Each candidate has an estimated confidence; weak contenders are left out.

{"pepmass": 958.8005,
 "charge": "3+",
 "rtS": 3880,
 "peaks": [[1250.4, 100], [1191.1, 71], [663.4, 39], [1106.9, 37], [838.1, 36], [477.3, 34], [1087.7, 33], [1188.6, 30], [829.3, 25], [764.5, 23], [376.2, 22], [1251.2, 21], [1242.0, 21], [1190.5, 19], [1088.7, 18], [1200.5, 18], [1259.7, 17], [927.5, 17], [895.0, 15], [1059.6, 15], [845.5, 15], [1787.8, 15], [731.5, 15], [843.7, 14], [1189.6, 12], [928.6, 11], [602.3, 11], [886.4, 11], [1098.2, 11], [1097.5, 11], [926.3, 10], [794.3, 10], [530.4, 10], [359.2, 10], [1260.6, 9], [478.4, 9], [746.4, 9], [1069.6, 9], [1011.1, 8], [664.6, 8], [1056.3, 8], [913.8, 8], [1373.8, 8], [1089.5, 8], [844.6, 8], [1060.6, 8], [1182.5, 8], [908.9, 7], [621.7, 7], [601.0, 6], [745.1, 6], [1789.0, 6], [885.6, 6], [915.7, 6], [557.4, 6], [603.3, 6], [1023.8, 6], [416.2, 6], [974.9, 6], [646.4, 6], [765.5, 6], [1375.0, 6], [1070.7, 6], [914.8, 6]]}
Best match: (+229.16)-GDTVENLTEANDDALC(+57.02)YTWTK(+229.16), 99%
Backbone bonds with an ion: 15 of 20
Neutral mass: 2873.380 Da
Order not fixed by the main ion series: G1-V4, L7-T8, D13-A14
Assigned peaks: 376.2 y1 +K(+229.16), 477.3 y2 +T, 663.4 y3 +W, 764.5 y4 +T, 927.5 y5 +Y, 1087.7 y6 +C(+57.02), 1200.5 y7 +L, 601.0 y7(2+), 602.3 b4, 731.5 b5 +E, 845.5 b6 +N, 1059.6 b8 +LT, 530.4 b8(2+), 1188.6 b9 +E, 1259.7 b10 +A, 1373.8 b11 +N, 745.1 b12(2+) +D, 838.1 b14(2+) +DA, 1787.8 b15 +L, 1056.3 b17(2+) +C(+57.02)Y, 1106.9 b18(2+) +T, 1250.4 b20(2+) +WT, 359.2 y1-NH3, 646.4 y3-NH3, 746.4 y4-H2O, 1069.6 y6-H2O, 885.6 b15-H2O(2+), 1097.5 b18-H2O(2+), 1190.5 b19-H2O(2+), 478.4 y2+i, 664.6 y3+i, 765.5 y4+i, 928.6 y5+i, 1060.6 b8+i, 1070.7 y6-H2O+i, 1088.7 y6+i, 1189.6 b9+i, 1260.6 b10+i, 1789.0 b15+i

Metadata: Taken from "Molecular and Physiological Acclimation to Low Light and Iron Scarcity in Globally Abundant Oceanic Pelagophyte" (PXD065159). The specimen is from Pelagomonas calceolata. Sample conditions: strain: CCMP1756; material: cells; medium: Aquil synthetic seawater; mixed conditions: iron replete, deplete and resupply at high and low light, day and night, plus pooled reference; fraction: 4. Proteins were subjected to digestion with trypsin. Instrument and fragmentation method: LTQ Orbitrap Velos, CID. Low-resolution MS/MS; allow 0.5 m/z on fragment masses.